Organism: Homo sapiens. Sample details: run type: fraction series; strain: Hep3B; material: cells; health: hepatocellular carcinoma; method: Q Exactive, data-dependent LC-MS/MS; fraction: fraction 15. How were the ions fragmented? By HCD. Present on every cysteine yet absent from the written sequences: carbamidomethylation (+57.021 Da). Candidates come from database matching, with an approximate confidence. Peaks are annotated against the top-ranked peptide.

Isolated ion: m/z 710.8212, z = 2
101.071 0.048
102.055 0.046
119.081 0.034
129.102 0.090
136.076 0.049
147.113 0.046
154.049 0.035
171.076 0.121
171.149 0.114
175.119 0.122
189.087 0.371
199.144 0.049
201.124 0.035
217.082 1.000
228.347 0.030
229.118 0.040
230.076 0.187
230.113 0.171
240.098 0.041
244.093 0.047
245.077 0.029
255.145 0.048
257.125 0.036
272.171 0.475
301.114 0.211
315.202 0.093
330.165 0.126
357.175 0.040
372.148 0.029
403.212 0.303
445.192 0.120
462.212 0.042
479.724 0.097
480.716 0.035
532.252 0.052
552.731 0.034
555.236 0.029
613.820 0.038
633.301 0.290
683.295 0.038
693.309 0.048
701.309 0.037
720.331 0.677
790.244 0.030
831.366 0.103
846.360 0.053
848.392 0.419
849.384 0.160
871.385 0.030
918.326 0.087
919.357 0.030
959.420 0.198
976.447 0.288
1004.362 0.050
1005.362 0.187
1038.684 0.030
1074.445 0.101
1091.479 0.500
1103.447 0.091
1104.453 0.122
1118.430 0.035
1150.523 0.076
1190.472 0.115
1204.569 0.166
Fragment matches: Imm-Q 101.07, Imm-E 102.06, y1 175.12, a2 189.09, internal-LD-CO 201.12, b2 217.08, internal-LD 229.12, internal-DQ 244.09, y2-NH3 255.15, internal-QQ 257.13, y2 272.17, b3 330.17, internal-LDQ 357.18, internal-DQQ 372.15, y3 403.21, b4 445.19, y8-H2O++ 479.72, y4 532.25, b5-H2O 555.24, y5 633.30, b6-H2O 683.30, b6 701.31, y6 720.33, y7-NH3 831.37, y7 848.39, b8-H2O 871.39, y8-NH3 959.42, y8 976.45, y9-NH3 1074.45, y9 1091.48, y10 1204.57
Proposed peptide: SELDQQSTEMPR
Posterior probability: 99%
Also possible: none close
Modifications: none
Molecular formula: C56H93N17O24S
Calculated monoisotopic mass: 1419.6300 Da
Mass error: -1.5 ppm
Explained intensity: 70%
Bond coverage: 10 of 11
Protein match: Double-stranded RNA-binding protein Staufen homolog 1 (STAU1, O95793)
Protein positions: 554-565
Protein's organism: Homo sapiens
Measured neutral mass: 1419.628 Da
Order not fixed by the main ion series: S1-E2